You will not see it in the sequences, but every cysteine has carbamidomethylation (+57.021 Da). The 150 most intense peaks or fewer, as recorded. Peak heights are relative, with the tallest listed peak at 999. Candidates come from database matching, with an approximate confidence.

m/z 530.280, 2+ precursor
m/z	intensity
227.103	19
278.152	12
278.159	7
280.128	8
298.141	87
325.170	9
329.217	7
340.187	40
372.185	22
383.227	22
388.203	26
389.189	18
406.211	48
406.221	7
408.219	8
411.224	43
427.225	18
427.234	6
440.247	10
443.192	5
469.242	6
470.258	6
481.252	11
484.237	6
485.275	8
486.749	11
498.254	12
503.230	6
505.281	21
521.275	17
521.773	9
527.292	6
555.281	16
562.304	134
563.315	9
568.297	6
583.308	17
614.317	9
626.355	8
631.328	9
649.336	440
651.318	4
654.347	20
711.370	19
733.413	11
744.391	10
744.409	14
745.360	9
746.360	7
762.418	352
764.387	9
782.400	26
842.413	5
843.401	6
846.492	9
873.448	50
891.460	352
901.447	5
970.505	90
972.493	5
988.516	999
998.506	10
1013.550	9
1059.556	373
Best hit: APELSGVQMK
Est. probability: 0.99
Modified residues: none | Formula: C45H78N12O15S | Share of listed intensity explained: 93% | Backbone bonds with an ion: 8 of 9 | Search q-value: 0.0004 | Measured neutral mass: 1058.545 Da | Cleavage: one end was not made by the enzyme | Order not fixed by the main ion series: M9-K10
What each peak is: int(PE) at 227.10; y2 at 278.15; b3-H2O at 280.13; b3 at 298.14; y6++ at 325.17; int(PEL) at 340.19; int(SGVQ) at 372.19; a4 at 383.23; y3-H2O at 388.20; y3-NH3 at 389.19; y3 at 406.21; b4 at 411.22; a5 at 470.26; int(PELSG) at 484.24; b5 at 498.25; y4 at 505.28; precursor-H2O++ at 521.28; precursor-H2O++ 13C at 521.77; b6 at 555.28; y5 at 562.30; int(PELSGV) at 583.31; a7 at 626.36; y6-H2O at 631.33; y6 at 649.34; b7 at 654.35; y7-H2O at 744.41; y7 at 762.42; b8-H2O at 764.39; b8 at 782.40; y8-H2O at 873.45; y8 at 891.46; y9-H2O at 970.51; y9 at 988.52; precursor at 1059.56

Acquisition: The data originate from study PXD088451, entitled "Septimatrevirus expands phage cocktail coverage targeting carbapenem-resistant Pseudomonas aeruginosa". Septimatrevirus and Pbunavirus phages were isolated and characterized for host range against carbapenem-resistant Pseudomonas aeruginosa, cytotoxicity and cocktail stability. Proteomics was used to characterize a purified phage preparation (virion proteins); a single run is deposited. The proteins had been digested by trypsin. Spectra were acquired on timsTOF HT.